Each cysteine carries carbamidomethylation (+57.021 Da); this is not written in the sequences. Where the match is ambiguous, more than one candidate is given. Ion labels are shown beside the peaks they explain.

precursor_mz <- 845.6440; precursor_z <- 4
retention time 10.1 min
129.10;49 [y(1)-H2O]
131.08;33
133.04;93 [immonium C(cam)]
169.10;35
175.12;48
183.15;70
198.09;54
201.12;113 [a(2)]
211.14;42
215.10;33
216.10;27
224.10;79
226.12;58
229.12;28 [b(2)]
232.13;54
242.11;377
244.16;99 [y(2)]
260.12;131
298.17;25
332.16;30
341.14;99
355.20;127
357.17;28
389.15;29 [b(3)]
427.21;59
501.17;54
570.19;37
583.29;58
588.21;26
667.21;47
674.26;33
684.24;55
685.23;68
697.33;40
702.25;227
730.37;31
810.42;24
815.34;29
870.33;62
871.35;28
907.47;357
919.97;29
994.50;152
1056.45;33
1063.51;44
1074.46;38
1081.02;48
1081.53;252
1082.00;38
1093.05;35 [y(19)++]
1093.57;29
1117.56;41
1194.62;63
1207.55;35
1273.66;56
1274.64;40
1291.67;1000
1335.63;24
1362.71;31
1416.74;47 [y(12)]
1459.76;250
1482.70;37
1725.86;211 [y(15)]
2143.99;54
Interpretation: DLCSSSTTNNDPYAKPPDTPRPVMTDQFPK (uncertain, 60%); else something else (uncertain, 40%)

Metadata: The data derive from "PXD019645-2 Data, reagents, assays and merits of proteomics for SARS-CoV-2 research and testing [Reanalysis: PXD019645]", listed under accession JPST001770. Enzymatic digestion was performed using trypsin. Instrument of acquisition: Orbitrap Fusion Lumos.